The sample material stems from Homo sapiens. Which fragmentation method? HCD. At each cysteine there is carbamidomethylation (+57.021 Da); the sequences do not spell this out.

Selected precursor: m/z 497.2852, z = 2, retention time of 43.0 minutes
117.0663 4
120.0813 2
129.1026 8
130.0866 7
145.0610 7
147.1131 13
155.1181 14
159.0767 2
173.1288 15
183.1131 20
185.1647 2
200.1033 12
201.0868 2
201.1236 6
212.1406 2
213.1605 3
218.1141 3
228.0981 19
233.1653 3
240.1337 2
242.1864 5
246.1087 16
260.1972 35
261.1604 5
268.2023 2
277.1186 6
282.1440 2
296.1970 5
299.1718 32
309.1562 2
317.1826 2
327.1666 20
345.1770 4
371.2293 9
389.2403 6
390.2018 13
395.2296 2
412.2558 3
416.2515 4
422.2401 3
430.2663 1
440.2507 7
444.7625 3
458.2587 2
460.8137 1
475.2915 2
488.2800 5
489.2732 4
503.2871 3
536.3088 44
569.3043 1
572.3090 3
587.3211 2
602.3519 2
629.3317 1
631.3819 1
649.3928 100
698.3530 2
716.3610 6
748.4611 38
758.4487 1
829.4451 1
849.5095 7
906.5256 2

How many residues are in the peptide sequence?
9 amino acid residues.

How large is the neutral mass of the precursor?
992.556 Da, which is the difference m/z − 1.00728 multiplied by 2.

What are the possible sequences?
SGTVLFEIK, very high

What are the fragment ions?
147.1131  y1
260.1972  y2
389.2403  y3
536.3088  y4
649.3928  y5
748.4611  y6
849.5095  y7
906.5256  y8
145.0610  b2
246.1087  b3
345.1770  b4
458.2587  b5
129.1026  y1-H2O
130.0866  y1-NH3
242.1864  y2-H2O
371.2293  y3-H2O
631.3819  y5-H2O
416.2515  y7-H2O++
444.7625  y8-H2O++
228.0981  b3-H2O
327.1666  b4-H2O
440.2507  b5-H2O
587.3211  b6-H2O
716.3610  b7-H2O
829.4451  b8-H2O
117.0663  a2
218.1141  a3
317.1826  a4
430.2663  a5
488.2800  parent-H2O++
159.0767  internal-GT
173.1288  internal-TV-CO
183.1131  internal-TV-H2O
185.1647  internal-VL-CO
201.1236  internal-TV
213.1605  internal-VL
233.1653  internal-LF-CO
261.1604  internal-LF
277.1186  internal-FE
390.2018  internal-LFE
489.2732  internal-VLFE
503.2871  internal-LFEI
120.0813  imm. F

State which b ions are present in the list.
b2, b3, b4 and b5.

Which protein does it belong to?
Protein unc-119 homolog A (UNC119, Q13432), residues 98 to 106.

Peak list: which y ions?
y1, y2, y3, y4, y5, y6, y7 and y8.

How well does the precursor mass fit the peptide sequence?
Calculated m/z 497.2844 implies an error of +1.6 ppm.